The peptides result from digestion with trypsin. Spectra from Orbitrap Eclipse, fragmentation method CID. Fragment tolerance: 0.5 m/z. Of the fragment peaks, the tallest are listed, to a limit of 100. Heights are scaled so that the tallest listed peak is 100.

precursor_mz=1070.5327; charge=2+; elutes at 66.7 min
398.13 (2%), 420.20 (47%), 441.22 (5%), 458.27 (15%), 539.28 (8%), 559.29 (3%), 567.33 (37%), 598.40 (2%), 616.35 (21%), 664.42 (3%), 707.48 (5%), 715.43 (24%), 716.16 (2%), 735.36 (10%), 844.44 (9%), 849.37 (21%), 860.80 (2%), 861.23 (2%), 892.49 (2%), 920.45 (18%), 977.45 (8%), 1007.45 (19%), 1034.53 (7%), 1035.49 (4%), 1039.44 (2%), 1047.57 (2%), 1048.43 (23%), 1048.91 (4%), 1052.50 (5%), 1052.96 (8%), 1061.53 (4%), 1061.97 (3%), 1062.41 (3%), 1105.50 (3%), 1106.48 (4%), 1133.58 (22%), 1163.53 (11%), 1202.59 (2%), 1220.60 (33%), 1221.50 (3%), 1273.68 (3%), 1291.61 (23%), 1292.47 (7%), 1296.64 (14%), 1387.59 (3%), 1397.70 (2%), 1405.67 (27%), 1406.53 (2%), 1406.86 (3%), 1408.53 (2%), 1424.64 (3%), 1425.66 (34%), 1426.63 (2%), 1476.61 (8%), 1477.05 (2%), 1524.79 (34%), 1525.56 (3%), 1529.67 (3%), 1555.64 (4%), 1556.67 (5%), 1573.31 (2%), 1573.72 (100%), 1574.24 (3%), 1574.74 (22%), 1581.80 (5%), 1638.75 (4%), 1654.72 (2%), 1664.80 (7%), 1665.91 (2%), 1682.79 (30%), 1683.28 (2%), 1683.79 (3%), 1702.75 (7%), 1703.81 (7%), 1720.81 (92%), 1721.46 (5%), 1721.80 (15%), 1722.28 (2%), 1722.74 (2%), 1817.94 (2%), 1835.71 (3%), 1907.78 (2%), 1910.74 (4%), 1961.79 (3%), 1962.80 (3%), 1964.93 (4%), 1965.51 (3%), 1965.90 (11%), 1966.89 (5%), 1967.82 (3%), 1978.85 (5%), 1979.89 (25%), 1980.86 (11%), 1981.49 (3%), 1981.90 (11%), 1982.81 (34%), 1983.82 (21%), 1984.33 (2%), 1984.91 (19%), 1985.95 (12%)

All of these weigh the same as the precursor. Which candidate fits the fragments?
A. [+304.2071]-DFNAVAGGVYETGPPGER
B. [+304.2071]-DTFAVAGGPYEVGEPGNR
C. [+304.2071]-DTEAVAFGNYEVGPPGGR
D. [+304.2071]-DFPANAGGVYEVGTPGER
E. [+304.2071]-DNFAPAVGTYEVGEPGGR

D - [+304.2071]-DFPANAGGVYEVGTPGER.

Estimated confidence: 99%
Peak annotations:
  1573.72 y16
  1720.81 y17
  420.20 b1
  567.33 b2
  1425.66 b11
  1524.79 b12
  1220.60 y12
  1682.79 b14
  1405.67 y14
  715.43 y7
  1291.61 y13
  1133.58 b9
  849.37 b5
  616.35 y6
  1007.45 y9
  920.45 b6
  458.27 y4
  1296.64 b10
  1965.90 b17
  1163.53 y11
  735.36 b4
  844.44 y8
  539.28 a2
  977.45 b7
  1476.61 y15
  1664.80 b14-H2O
  1292.47 y13 isotope
  1702.75 y17-H2O
  1034.53 b8
  1556.67 y16-NH3
  441.22 y4-NH3
  1581.80 b13
  1966.89 b17 isotope
  707.48 a4
  1106.48 y10
  1061.53 prec-H2O++
  1555.64 y16-H2O
  1035.49 b8 isotope
  1273.68 y13-H2O
  1221.50 y12 isotope
  559.29 y5
  1387.59 y14-H2O
  664.42 b3
  1202.59 y12-H2O
  1426.63 b11 isotope
  1406.53 y14 isotope
  1397.70 a11
  892.49 a6